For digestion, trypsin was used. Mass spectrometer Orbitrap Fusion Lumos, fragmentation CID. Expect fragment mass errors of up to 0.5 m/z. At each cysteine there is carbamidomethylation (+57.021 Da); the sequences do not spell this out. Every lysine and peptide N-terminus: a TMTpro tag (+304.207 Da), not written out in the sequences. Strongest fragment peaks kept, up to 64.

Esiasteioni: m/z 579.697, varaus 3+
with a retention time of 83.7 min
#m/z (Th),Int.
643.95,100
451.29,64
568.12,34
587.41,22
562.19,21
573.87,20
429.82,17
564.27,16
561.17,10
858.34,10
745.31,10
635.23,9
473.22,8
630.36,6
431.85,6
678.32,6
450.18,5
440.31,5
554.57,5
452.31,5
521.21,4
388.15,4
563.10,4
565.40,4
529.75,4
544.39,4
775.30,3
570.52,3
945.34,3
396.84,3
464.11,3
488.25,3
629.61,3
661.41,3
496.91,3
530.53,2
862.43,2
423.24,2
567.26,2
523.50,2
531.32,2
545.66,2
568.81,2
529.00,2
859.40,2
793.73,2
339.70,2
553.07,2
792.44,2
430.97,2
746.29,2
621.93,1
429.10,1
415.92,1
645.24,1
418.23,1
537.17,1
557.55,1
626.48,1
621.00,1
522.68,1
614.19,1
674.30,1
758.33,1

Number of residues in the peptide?
Number of residues: 10.

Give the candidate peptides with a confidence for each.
{"ILVDISNNLK": 0.99}

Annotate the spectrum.
643.95 is b9^2; 451.29 is y1; 587.41 is b8^2; 573.87 is parent-H2O^3; 429.82 is b5^2; 564.27 is y2; 858.34 is b5; 745.31 is b4; 635.23 is b9-H2O^2 or b9-NH3^2; 473.22 is b6^2; 630.36 is b3; 678.32 is y3; 440.31 is y5^2; 452.31 is y1 13C; 521.21 is b7-H2O^2; 565.40 is y2 13C; 775.30 is y4-NH3; 945.34 is b6; 661.41 is y3-NH3; 496.91 is y6^2; 862.43 is y5-NH3; 859.40 is b5 13C; 746.29 is b4 13C

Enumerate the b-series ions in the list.
b3, b4, b5, b6, b8 and b9.

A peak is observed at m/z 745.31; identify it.
Ion: b4. m/z: 745.31. Corresponds to the first 4 residues (ILVD), charge 1+.

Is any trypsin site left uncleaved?
It has none.

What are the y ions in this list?
y1, y2, y3, y5 and y6.